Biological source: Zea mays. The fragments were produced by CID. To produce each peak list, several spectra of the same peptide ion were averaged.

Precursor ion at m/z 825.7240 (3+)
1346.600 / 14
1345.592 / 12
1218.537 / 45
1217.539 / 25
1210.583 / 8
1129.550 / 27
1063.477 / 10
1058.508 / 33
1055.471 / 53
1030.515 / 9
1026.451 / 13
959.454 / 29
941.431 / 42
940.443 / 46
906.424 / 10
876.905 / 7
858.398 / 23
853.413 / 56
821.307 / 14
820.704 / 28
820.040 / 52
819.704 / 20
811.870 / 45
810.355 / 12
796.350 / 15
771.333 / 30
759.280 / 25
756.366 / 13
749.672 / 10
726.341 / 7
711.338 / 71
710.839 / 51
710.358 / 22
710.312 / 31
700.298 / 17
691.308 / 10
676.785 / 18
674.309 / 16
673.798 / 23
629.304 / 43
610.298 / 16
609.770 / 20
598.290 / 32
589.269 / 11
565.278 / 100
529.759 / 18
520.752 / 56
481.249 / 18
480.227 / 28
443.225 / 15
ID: RADPASPYTVAQYN(deam)SPFEFTGR
Reliability: high
Modified residues: deamidation on N14 | Chemical formula: C111H159N29O36 | Calculated monoisotopic mass: 2474.1503 Da
Fragment matches:
1346.600 / 14 = y_11
1345.592 / 12 = ?
1218.537 / 45 = y_10
1217.539 / 25 = ?
1210.583 / 8 = ?
1129.550 / 27 = b_11
1063.477 / 10 = b_19-17^2
1058.508 / 33 = b_10
1055.471 / 53 = y_9
1030.515 / 9 = a_10
1026.451 / 13 = ?
959.454 / 29 = b_9
941.431 / 42 = b_9-18
940.443 / 46 = y_8
906.424 / 10 = ?
876.905 / 7 = ?
858.398 / 23 = b_8
853.413 / 56 = y_7
821.307 / 14 = ?
820.704 / 28 = ?
820.040 / 52 = precursor-17^3
819.704 / 20 = precursor-18^3
811.870 / 45 = b_15^2
810.355 / 12 = ?
796.350 / 15 = ?
771.333 / 30 = ?
759.280 / 25 = ?
756.366 / 13 = y_6
749.672 / 10 = ?
726.341 / 7 = ?
711.338 / 71 = b_13^2+i
710.839 / 51 = b_13^2
710.358 / 22 = ?
710.312 / 31 = ?
700.298 / 17 = y_12-18^2
691.308 / 10 = ?
676.785 / 18 = ?
674.309 / 16 = y_11^2+i
673.798 / 23 = y_11^2
629.304 / 43 = b_12^2
610.298 / 16 = ?
609.770 / 20 = y_10^2
598.290 / 32 = b_6
589.269 / 11 = ?
565.278 / 100 = b_11^2
529.759 / 18 = b_10^2
520.752 / 56 = b_10-18^2
481.249 / 18 = ?
480.227 / 28 = b_9^2
443.225 / 15 = ?